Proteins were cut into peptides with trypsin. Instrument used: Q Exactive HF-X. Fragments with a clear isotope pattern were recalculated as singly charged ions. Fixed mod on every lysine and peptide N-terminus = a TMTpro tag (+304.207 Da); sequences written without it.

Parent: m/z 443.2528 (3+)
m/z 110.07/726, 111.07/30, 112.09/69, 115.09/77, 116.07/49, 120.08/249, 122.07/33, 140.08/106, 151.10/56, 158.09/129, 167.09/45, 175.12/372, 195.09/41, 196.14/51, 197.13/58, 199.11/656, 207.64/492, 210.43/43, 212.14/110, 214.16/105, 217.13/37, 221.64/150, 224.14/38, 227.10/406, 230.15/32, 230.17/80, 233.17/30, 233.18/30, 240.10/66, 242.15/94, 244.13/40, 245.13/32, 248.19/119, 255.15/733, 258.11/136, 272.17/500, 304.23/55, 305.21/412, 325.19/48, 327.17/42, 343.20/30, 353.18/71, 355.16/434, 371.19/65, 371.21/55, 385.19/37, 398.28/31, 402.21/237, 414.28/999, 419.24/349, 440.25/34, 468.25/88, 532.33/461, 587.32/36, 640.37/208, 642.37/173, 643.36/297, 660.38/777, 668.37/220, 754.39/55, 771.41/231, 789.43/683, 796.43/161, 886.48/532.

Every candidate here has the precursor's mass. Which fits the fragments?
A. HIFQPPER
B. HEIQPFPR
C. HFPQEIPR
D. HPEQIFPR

D, that is, HPEQIFPR.

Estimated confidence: 99%
Fragment ions:
immonium H	110.07
immonium R-NH3	112.09
immonium F	120.08
y(1)-NH3	158.09
y(1)	175.12
int PE-CO	199.11
int QI-CO	214.16
int FP-CO	217.13
b(1)++	221.64
int PE	227.10
int EQ-H2O	240.10
int QI	242.15
int FP	245.13
y(2)-NH3	255.15
int EQ	258.11
y(2)	272.17
intact tag	305.21
int EQI-H2O	353.18
int PEQ	355.16
int EQI	371.19
y(3)-NH3	402.21
a(1)	414.28
y(3)	419.24
int PEQI	468.25
y(4)	532.33
a(3)	640.37
y(5)-NH3	643.36
y(5)	660.38
b(3)	668.37
y(6)-H2O	771.41
y(6)	789.43
b(4)	796.43
y(7)	886.48